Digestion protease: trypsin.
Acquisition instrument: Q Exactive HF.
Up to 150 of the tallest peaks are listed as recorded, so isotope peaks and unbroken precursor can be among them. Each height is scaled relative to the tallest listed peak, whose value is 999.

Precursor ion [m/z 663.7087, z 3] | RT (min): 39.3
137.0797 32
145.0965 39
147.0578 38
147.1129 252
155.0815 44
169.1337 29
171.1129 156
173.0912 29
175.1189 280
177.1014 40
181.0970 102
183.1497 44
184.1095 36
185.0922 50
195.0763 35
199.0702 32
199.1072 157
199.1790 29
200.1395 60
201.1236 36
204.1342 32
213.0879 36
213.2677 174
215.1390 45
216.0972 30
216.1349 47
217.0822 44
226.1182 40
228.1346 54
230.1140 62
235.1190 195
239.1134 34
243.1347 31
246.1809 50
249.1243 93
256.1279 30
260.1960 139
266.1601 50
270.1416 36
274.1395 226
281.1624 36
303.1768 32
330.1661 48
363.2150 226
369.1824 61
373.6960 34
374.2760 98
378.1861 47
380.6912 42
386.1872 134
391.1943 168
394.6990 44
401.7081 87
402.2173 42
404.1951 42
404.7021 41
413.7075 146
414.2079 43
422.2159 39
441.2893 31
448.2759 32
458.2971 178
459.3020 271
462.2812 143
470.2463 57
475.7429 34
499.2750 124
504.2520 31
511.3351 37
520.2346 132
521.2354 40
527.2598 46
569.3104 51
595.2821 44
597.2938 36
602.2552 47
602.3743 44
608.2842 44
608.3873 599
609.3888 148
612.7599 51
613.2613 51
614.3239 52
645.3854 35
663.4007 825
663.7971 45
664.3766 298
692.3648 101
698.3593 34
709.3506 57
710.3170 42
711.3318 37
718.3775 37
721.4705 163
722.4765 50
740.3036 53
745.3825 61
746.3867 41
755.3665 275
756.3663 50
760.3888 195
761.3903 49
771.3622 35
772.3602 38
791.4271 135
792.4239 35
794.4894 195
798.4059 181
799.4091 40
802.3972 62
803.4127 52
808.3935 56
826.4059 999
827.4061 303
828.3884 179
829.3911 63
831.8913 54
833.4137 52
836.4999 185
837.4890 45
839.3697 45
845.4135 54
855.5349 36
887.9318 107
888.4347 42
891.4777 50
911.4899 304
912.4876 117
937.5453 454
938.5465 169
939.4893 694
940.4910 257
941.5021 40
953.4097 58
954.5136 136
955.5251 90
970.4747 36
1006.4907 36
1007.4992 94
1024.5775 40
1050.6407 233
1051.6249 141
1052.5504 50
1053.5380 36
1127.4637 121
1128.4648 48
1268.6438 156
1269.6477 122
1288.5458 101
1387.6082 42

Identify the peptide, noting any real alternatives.
VRDPETGAIITDIPHKVK (near certain)

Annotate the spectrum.
y1+	147.1129
b3-H2O++	177.1014
b4-NH3++	226.1182
internal TGA	230.1140
y2+	246.1809
internal ITD	330.1661
internal PHK	363.2150
b7-H2O++	369.1824
y3+	374.2760
b7++	378.1861
b8-H2O++	404.7021
b8++	413.7075
b8++ iso1	414.2079
internal PHKV	462.2812
b9++	470.2463
y4+	511.3351
b5+	597.2938
y5+	608.3873
y5+ iso1	609.3888
y6+	721.4705
y6+ iso1	722.4765
b7+	755.3665
b7+ iso1	756.3663
a8+	798.4059
a8+ iso1	799.4091
b8-H2O+	808.3935
b8+	826.4059
b8+ iso1	827.4061
y7+	836.4999
a9+	911.4899
a9+ iso1	912.4876
y8+	937.5453
y8+ iso1	938.5465
b9+	939.4893
b9+ iso1	940.4910
b9+ iso2	941.5021
y9+	1050.6407
b12+	1268.6438
b12+ iso1	1269.6477

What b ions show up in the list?
b5, b7, b8, b9 and b12.